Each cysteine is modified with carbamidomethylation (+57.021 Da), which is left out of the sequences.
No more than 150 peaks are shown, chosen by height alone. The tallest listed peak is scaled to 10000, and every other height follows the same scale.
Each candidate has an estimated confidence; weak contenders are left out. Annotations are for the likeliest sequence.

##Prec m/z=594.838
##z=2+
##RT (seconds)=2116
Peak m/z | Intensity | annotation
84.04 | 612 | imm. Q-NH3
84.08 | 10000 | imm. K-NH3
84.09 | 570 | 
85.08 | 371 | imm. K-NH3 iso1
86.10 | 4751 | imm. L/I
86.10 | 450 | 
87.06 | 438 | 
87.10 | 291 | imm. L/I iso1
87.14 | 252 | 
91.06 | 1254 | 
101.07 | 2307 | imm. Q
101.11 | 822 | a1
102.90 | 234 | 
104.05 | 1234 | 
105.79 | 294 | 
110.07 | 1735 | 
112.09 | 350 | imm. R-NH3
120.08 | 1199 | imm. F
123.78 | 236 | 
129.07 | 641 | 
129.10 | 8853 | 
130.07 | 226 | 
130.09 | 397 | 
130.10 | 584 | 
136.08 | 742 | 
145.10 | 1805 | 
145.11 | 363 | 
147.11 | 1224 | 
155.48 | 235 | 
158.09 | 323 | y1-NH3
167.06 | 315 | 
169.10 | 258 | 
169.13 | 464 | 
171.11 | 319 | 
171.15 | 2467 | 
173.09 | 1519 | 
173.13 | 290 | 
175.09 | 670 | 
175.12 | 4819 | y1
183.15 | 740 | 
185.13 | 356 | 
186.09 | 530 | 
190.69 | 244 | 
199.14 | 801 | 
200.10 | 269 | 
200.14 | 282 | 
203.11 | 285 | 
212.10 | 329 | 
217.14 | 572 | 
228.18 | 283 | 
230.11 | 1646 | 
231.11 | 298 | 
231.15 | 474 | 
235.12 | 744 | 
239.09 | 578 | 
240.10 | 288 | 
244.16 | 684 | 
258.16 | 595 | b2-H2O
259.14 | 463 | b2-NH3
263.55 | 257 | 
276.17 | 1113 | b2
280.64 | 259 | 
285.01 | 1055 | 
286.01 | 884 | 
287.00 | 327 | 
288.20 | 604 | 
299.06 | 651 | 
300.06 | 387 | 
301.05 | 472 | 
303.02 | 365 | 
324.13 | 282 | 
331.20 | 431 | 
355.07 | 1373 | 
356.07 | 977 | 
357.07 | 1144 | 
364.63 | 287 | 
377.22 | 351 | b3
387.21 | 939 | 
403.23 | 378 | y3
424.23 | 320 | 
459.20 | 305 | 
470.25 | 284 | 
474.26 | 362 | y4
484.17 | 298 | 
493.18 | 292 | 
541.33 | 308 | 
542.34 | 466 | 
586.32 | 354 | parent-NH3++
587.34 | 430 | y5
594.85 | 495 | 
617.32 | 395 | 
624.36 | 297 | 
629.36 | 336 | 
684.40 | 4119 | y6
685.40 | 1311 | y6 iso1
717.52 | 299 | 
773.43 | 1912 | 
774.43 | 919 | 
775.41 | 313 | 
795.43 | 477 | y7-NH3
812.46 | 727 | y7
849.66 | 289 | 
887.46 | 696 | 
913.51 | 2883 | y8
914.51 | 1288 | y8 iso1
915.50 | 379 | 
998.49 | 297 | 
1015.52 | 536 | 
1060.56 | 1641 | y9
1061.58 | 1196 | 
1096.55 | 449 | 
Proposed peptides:
1. KFTQPLALDR (0.99)
Mods: none; Molecular formula: C54H89N15O15; Calculated mass: 1187.6663 Da; Matched intensity: 42%; Bonds covered: 8 of 9; Protein: EVE domain-containing protein (NITMOv2_4415, A0A0K2GIL6)

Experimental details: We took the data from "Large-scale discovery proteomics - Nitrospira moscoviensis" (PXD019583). The sample originates from Nitrospira moscoviensis. The proteins were cleaved with trypsin. Spectra from Q Exactive.